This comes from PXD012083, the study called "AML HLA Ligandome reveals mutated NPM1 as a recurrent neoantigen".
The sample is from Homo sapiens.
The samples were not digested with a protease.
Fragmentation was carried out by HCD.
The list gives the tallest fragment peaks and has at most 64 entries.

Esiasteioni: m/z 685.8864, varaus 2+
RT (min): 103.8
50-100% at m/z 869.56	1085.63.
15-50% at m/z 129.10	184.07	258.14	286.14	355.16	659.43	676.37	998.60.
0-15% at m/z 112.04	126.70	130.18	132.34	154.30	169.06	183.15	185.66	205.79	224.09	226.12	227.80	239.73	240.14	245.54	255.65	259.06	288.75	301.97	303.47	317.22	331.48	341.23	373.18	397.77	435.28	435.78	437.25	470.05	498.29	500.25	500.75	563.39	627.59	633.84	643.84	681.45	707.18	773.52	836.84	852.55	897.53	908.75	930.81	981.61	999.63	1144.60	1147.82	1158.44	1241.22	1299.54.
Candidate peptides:
1. (+42.01)-SGVSEPLSRVKLG	90%
PTMs: acetylation on the N-terminus | Chemical formula: C59H103N17O20 | Precursor error: +1.3 ppm | Share of listed intensity explained: 51% | Neutral mass: 1369.758 Da
Peak identities: 317.22 [y3]; 659.43 [y6]; 869.56 [y8]; 435.28 [y8(2+)]; 998.60 [y9]; 1085.63 [y10]; 286.14 [b3]; 373.18 [b4]; 169.06 [b2-H2O]; 355.16 [b4-H2O]; 258.14 [a3]; 681.45 [int. PLSRVK]